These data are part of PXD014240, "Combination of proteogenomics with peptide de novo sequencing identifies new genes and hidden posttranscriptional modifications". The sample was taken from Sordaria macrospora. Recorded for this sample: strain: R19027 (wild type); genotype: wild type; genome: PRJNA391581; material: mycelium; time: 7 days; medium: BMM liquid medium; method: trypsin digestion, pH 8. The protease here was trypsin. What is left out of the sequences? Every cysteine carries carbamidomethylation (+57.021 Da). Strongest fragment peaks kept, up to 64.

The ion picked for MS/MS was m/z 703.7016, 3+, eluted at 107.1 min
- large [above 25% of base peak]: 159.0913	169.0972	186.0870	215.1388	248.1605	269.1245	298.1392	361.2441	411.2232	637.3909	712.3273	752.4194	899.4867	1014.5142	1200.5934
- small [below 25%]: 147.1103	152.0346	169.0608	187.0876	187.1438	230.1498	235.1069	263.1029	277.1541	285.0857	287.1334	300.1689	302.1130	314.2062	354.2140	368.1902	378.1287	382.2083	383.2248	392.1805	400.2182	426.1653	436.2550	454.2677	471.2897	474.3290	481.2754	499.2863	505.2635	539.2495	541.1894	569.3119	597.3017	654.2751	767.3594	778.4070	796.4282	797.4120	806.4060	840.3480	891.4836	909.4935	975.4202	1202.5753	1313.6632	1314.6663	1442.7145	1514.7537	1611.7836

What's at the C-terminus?
The residue is lysine (K).

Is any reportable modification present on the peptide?
None.

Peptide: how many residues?
A total of 18 residues.

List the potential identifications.
GQTLVPAELWDFDYLITK
Est. probability: 99%
Other contenders: none found

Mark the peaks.
147.11 (y1), 159.09 (imm W), 169.06 (b2-NH3), 169.10 (int PA), 186.09 (b2), 187.14 (int TL-CO), 215.14 (int TL), 230.15 (y2-H2O), 235.11 (int DF-CO), 248.16 (y2), 263.10 (int DF), 269.12 (b3-H2O), 277.15 (int YL), 287.13 (b3), 298.14 (int PAE), 300.17 (int LW), 302.11 (int WD), 314.21 (int TLV), 361.24 (y3), 378.13 (int DFD), 382.21 (b4-H2O), 392.18 (int DYL), 400.22 (b4), 411.22 (int PAEL), 426.17 (int FDY), 471.29 (a5), 474.33 (y4), 481.28 (b5-H2O), 499.29 (b5), 505.26 (int DYLI), 539.25 (int FDYL), 541.19 (int DFDY), 597.30 (int PAELW), 637.39 (y5), 712.33 (int PAELWD), 752.42 (y6), 778.41 (b8-H2O), 891.48 (b9-H2O), 899.49 (y7), 909.49 (b9), 1014.51 (y8), 1200.59 (y9), 1313.66 (y10), 1314.67 (y10 isotope), 1442.71 (y11)

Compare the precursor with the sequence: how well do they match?
Calculation gives m/z 703.7016, hence an error of 0.0 ppm.